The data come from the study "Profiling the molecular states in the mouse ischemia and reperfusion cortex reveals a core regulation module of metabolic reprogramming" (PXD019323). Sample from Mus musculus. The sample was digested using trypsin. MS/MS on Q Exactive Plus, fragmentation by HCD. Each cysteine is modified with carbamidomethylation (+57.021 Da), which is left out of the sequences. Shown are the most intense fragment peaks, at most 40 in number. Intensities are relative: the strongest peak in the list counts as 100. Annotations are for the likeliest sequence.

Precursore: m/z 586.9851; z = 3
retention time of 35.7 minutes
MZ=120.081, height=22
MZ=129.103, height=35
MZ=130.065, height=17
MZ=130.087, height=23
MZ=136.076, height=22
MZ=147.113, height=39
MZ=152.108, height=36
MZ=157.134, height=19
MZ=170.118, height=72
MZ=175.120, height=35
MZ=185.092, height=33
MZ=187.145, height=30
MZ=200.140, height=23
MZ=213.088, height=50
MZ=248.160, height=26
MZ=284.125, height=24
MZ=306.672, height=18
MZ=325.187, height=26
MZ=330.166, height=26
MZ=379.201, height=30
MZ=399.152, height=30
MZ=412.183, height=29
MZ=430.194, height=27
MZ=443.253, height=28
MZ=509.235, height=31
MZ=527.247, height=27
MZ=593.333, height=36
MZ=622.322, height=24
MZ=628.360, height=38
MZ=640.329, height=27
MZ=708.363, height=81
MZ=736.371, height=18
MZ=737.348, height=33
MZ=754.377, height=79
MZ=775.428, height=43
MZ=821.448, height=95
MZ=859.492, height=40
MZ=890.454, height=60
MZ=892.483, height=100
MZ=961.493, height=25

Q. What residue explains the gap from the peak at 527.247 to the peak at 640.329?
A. The gap amounts to 113.082; the matching residue is leucine or isoleucine (L/I) at residue mass 113.084.

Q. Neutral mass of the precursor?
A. Neutral mass: 1757.933 Da; formula: (m/z − 1.00728) × 3.

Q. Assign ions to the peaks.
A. 129.103 = y1-H2O, 130.087 = y1-NH3, 147.113 = y1, 185.092 = int DP-CO, 213.088 = int DP, 248.160 = y2, 325.187 = int PLN, 330.166 = int DK(hib), 379.201 = y3, 412.183 = b4-H2O, 430.194 = b4, 443.253 = int IDK(hib), 509.235 = b5-H2O, 527.247 = b5, 593.333 = y4, 622.322 = b6-H2O, 640.329 = b6, 708.363 = y5, 736.371 = b7-H2O, 737.348 = b7-NH3, 754.377 = b7, 821.448 = y6, 892.483 = y7

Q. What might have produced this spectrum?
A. EKGDPLNIAIDK(hib)MTK
ID confidence: 0.90

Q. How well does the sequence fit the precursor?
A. Using the theoretical m/z of 586.9817, one obtains an error of +5.8 ppm.

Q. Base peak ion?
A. m/z 892.483 is labelled y7, which refers to the last 7 residues (AIDKMTK), charge 1+.